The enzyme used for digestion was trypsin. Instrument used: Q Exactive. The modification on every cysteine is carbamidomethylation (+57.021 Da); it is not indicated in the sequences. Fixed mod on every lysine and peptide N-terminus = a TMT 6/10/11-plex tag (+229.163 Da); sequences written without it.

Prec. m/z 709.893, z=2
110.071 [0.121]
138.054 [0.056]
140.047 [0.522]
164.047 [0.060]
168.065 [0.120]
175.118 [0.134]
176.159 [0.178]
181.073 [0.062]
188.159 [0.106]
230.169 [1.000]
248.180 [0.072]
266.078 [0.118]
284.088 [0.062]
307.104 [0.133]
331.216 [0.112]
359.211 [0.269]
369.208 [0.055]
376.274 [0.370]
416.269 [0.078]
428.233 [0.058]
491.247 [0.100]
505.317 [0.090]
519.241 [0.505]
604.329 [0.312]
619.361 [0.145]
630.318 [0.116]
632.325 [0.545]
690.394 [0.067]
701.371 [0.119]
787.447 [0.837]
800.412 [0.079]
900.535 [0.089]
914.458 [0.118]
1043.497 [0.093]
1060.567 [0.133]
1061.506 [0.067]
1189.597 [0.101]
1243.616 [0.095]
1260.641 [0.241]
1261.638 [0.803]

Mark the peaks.
230.169 [whole tag]; 787.447 [y5]; 632.325 [b3]; 519.241 [b2]; 376.274 [y1]; 604.329 [a3]; 359.211 [b1]; 619.361 [y3]; 1060.567 [y7]; 701.371 [precursor-NH3++]; 914.458 [b6]; 331.216 [a1]; 491.247 [a2]; 1043.497 [b7]; 505.317 [y2]; 900.535 [y6]; 800.412 [b5]; 690.394 [y4]

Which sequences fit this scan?
1) ECLPANEK | 99%